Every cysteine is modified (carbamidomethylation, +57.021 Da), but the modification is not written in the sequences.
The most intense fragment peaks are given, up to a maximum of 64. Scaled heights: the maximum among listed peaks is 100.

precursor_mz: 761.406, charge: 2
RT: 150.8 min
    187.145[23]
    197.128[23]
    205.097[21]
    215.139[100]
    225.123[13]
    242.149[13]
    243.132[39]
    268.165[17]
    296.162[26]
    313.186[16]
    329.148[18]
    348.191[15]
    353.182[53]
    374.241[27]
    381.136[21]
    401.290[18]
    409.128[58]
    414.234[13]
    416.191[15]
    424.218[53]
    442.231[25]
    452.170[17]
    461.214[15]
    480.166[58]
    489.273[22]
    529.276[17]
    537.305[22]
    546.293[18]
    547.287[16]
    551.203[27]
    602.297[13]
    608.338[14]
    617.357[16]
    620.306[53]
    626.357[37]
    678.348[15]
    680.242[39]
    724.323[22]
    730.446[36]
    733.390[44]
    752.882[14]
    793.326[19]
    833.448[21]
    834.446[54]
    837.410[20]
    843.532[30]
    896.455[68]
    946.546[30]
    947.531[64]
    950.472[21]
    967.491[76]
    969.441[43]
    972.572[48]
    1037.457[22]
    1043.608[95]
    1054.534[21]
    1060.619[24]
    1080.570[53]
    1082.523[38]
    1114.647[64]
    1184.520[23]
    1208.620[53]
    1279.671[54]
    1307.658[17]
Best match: ELAGALAYIMDNKL
ID confidence: 99%
Molecular formula: C68H112N16O21S | Source protein: Helicase-like transcription factor (HLTF, Q14527) | Position in protein: 114-127 | Taxon: Homo sapiens | Residues whose order the peaks leave open: E1-L2, G4-A5, N12-L14
Annotation: 215.139 is a2 | 967.491 is y8 | 896.455 is y7 | 1279.671 is y12 | 620.306 is y5 | 353.182 is b4-H2O | 424.218 is b5-H2O | 1080.570 is y9 | 1208.620 is y11 | 733.390 is y6 | 243.132 is b2 | 626.357 is b7 | 374.241 is y3 | 296.162 is b3-H2O | 442.231 is b5 | 489.273 is y4 | 537.305 is b6-H2O | 950.472 is y8-NH3 | 313.186 is internal LAGA | 348.191 is internal LAY | 752.882 is p-NH3++ | 608.338 is b7-H2O | 414.234 is a5 | 225.123 is b2-H2O | 602.297 is y5-H2O | 242.149 is internal LAG

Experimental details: The biological material was derived from Homo sapiens. Recorded for this sample: run type: fraction series; material: cell lysate tryptic digest; method: 2D SCX-RP UHPLC-MS/MS, long gradients; fraction: SCX 20 mM salt step. Fragmentation method: HCD.